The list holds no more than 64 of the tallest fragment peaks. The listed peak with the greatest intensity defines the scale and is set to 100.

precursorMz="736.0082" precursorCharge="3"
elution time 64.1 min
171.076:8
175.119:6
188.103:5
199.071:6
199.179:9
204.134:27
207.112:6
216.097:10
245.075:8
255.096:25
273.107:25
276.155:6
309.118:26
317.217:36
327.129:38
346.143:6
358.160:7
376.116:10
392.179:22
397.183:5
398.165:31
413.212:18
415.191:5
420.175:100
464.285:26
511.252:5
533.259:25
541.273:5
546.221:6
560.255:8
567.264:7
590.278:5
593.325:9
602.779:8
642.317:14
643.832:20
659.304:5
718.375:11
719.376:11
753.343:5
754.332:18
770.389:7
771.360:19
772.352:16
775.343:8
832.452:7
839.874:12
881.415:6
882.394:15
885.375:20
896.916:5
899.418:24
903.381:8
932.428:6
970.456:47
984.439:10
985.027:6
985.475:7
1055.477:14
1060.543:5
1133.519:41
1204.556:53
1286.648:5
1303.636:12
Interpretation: QSQAIEDMVAYAQETQHEK
ID confidence: 99%
Precursor mass error: +0.9 ppm
Explained intensity: 54%
Protein's organism: Nasonia vitripennis
Peak annotations: 188.103 is a2, 199.071 is b2-NH3, 207.112 is y3++, 216.097 is b2, 245.075 is internal ED, 276.155 is y2, 327.129 is b3-NH3, 346.143 is internal DMV, 358.160 is internal IED, 376.116 is internal EDM, 397.183 is b4-H2O, 398.165 is b4-NH3, 413.212 is y3, 415.191 is b4, 511.252 is b5-NH3, 541.273 is y4, 567.264 is y9++, 602.779 is y10++, 642.317 is y5, 753.343 is y6-H2O, 754.332 is b7-H2O, 771.360 is y6, 772.352 is b7, 775.343 is y13++, 839.874 is y14++, 881.415 is y7-H2O, 882.394 is y7-NH3, 885.375 is b8-H2O, 899.418 is y7, 903.381 is b8, 970.456 is y8, 984.439 is b9-H2O, 1055.477 is b10-H2O, 1133.519 is y9, 1204.556 is y10, 1303.636 is y11

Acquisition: In terms of species, the sample is from Nasonia vitripennis. The enzyme used for digestion was trypsin. Mass spectrometer used: Q Exactive HF.